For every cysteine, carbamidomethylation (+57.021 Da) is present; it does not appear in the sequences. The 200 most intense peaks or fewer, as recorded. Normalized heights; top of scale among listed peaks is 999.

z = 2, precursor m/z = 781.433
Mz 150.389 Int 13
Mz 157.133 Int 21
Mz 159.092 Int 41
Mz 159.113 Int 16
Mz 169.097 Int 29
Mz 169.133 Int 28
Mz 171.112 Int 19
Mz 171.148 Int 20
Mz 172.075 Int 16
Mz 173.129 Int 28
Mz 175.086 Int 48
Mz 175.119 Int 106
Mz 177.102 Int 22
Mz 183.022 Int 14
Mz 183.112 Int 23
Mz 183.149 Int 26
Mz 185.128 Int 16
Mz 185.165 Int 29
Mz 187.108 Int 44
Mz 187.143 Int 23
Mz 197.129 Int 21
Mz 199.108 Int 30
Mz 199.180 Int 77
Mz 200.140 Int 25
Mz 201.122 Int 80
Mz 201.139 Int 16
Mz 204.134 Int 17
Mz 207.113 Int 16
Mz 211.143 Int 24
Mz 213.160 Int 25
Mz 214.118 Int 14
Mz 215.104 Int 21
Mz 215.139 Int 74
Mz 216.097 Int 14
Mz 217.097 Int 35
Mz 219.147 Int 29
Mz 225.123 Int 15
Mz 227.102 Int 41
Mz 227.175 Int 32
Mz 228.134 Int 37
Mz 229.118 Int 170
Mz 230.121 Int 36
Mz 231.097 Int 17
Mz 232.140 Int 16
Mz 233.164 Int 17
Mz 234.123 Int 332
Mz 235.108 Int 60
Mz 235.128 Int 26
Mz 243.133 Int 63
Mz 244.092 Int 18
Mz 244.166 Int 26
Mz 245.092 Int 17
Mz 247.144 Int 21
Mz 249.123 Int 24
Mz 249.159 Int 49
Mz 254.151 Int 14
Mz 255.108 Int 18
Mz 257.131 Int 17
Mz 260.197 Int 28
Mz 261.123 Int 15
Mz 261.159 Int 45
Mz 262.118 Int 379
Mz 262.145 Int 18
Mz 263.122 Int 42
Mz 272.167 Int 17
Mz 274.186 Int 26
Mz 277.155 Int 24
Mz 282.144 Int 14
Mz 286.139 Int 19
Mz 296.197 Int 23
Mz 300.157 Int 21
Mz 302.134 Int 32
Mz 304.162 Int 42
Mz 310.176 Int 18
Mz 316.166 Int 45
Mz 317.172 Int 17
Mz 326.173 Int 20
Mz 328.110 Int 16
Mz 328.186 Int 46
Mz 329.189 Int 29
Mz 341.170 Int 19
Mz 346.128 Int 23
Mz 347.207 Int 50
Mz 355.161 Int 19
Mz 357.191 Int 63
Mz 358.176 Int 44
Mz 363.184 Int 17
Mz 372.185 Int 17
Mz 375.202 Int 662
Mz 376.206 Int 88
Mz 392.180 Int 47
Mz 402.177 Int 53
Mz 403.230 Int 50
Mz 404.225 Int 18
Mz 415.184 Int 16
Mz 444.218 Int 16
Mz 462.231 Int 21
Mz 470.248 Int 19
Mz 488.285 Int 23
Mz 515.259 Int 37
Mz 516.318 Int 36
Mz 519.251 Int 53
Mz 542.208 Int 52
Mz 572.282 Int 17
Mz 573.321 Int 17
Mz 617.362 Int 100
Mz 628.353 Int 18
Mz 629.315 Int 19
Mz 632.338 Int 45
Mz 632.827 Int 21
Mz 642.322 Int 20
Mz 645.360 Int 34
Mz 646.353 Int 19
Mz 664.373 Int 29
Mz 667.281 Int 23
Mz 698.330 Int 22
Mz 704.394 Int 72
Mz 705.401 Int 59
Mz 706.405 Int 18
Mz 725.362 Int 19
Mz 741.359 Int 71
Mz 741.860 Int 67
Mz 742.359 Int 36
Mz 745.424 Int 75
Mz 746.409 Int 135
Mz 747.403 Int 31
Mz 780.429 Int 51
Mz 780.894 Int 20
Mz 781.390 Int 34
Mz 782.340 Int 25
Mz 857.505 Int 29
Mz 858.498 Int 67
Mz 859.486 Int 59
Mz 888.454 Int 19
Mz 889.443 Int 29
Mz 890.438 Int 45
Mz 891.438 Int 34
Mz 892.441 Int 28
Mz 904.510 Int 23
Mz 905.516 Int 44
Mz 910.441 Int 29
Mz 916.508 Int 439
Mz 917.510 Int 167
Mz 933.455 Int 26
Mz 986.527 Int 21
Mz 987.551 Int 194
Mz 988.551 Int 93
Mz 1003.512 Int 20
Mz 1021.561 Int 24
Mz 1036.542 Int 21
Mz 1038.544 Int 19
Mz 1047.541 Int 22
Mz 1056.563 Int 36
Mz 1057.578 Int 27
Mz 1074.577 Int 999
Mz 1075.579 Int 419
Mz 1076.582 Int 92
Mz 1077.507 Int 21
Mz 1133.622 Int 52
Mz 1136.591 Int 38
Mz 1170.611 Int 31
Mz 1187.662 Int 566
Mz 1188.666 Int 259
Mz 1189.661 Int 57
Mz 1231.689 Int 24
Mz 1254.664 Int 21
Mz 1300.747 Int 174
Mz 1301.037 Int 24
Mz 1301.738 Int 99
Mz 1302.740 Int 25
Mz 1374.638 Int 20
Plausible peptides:
* NFLISAGLETLVER | 99%
Mods: none
Elemental formula: C70H116N18O22
Explained intensity: 64%
Cleavages seen: 12 of 13
From protein: Nicotinate phosphoribosyltransferase (aq_1056, O67155)
Organism: Aquifex aeolicus
Order taken from the database: N1-F2
Peaks accounted for:
171.112 int(GL)
173.129 int(IS-CO)
175.119 y1
183.112 int(IS-H2O)
185.165 int(LV-CO)
187.143 int(TL-CO)
197.129 int(TL-H2O)
199.180 int(LI-CO)
201.122 int(IS)
213.160 int(LV)
215.139 int(TL)
216.097 int(SAG)
225.123 int(LE-H2O)
227.175 int(LI)
231.097 int(ET)
233.164 int(FL-CO)
234.123 a2
235.128 a2 13C
243.133 int(LE)
245.092 b2-NH3
261.159 int(FL)
262.118 b2
263.122 b2 13C
282.144 int(GLE-H2O)
300.157 int(GLE)
304.162 y2
347.207 a3
357.191 b3-H2O
358.176 b3-NH3
375.202 b3
376.206 b3 13C
403.230 y3
488.285 b4
516.318 y4
617.362 y5
646.353 b6
746.409 y6
859.486 y7
916.508 y8
917.510 y8 13C
987.551 y9
988.551 y9 13C
1056.563 y10-H2O
1074.577 y10
1075.579 y10 13C
1076.582 y10 13C2
1187.662 y11
1188.666 y11 13C
1189.661 y11 13C2
1300.747 y12
Looks chimeric with: VEVVDISIPEFLAK (2+), giving b2 229.118, b3 328.186, y6 704.394, y8 904.510, y11 1231.689

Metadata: This sample is of Aquifex aeolicus origin. The proteins underwent trypsin digestion. Setup: Q Exactive, HCD.